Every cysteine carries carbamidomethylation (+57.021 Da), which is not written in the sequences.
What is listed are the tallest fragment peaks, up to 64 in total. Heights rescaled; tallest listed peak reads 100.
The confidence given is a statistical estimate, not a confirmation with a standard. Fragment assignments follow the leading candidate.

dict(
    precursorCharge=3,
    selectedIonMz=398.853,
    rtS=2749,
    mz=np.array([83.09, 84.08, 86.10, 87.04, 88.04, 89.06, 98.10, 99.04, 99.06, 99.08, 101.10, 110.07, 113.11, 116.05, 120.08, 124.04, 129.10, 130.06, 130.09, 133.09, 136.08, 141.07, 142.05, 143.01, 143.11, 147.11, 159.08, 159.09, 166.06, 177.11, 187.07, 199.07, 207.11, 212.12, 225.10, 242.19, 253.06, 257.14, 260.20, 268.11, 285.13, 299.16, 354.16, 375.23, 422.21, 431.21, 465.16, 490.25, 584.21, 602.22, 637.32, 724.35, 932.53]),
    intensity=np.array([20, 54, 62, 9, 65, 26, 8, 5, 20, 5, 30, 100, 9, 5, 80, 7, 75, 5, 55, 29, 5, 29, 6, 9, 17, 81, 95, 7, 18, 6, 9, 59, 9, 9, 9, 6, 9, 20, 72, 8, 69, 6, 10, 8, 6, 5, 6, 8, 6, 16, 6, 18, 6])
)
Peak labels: {"84.08": "immonium K-17", "86.10": "immonium L/I", "88.04": "a1", "110.07": "immonium H", "120.08": "immonium F", "129.10": "y1-18", "130.09": "y1-17", "147.11": "y1", "159.08": "a2", "187.07": "b2", "225.10": "internal HS", "242.19": "y2-18", "257.14": "internal FH-28", "260.20": "y2", "285.13": "internal FH", "375.23": "y3", "422.21": "y7-18^2+", "431.21": "y7^2+", "465.16": "internal SFDD", "490.25": "y4", "637.32": "y5", "724.35": "y6"}
Top hit: DAFHSFDDLK - 0.99
PTMs: none
Formula: C54H75N13O18
Theoretical neutral mass: 1193.5353 Da
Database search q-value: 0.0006
Order taken from the database: D1-A2

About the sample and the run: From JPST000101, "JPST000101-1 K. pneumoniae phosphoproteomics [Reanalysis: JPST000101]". Taxon: Klebsiella pneumoniae. Sample details: extract: phosphopeptide enrichment. Enzyme: trypsin. The measurements were made on TripleTOF 5600.